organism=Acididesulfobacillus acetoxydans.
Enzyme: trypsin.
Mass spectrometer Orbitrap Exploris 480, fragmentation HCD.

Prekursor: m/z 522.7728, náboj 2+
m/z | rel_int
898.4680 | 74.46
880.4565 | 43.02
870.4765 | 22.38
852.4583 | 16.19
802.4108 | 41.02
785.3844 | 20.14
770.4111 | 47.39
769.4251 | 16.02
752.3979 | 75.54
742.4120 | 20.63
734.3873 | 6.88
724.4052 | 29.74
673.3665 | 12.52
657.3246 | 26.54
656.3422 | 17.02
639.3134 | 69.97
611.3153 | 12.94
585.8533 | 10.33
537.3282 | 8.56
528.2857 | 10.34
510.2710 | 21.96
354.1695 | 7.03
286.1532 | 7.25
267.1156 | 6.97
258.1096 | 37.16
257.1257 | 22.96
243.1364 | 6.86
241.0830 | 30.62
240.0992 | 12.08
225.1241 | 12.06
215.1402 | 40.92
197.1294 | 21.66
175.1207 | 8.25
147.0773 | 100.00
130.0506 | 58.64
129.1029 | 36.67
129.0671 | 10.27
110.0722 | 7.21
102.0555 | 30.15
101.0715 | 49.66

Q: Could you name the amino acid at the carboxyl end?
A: Q = glutamine.

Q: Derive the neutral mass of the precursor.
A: 1043.531 Da, from (m/z − 1.00728) × 2.

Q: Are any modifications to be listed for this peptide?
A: Negative.

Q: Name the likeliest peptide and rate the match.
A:
1) ELERELQQ, 99%

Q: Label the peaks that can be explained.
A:
101.0715	immonium Q
102.0555	a1
129.0671	y1-H2O
130.0506	y1-NH3
147.0773	y1
215.1402	a2
225.1241	b2-H2O
243.1364	b2
257.1257	y2-H2O
258.1096	y2-NH3
286.1532	internal ER
354.1695	b3-H2O
510.2710	b4-H2O
528.2857	b4
639.3134	b5-H2O
656.3422	y5-NH3
657.3246	b5
673.3665	y5
742.4120	a6
752.3979	b6-H2O
770.4111	b6
785.3844	y6-NH3
802.4108	y6
870.4765	a7
880.4565	b7-H2O
898.4680	b7

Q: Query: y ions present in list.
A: y1, y5 and y6.

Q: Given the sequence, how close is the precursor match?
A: The expected m/z is 522.7696, making the error +6.0 ppm.

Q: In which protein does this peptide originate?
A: Isocitrate dehydrogenase [NADP] (DEACI_0879, A0A8S0XVD0), residues 397 to 404.